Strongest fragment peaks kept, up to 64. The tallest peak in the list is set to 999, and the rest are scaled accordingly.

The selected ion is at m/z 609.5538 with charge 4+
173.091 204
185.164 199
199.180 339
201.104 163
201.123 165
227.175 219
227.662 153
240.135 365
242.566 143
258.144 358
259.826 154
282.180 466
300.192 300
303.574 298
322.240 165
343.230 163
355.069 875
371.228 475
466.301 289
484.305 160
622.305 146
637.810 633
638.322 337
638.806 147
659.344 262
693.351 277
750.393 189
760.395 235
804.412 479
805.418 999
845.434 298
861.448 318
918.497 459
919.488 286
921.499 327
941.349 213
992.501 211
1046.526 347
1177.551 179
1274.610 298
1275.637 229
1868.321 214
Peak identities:
760.395 y6
861.448 y7
1046.526 y9
1177.551 y10
1274.610 y11
637.810 y11^2
258.144 b3
371.228 b4
484.305 b5
918.497 b9
240.135 b3-18
466.301 b5-18
343.230 a4
282.180 int SVL-18
300.192 int SVL
Best candidate: ASVLIVYGDQDPMGQTSFEHLK
Est. probability: 90%
Close rivals: none
Modifications: none; Chemical formula: C108H167N27O35S; Mass error: +0.9 ppm; Share of listed intensity explained: 40%; Bonds covered: 9 of 21; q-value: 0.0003; Measured neutral mass: 2434.186 Da

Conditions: In terms of species, the sample is from Bos taurus. Sample conditions: strain: German Holstein; material: kidney cortex and medulla; medium: total mixed ration, 15% crude protein. The peptides result from digestion with trypsin. The instrument used was Q Exactive HF.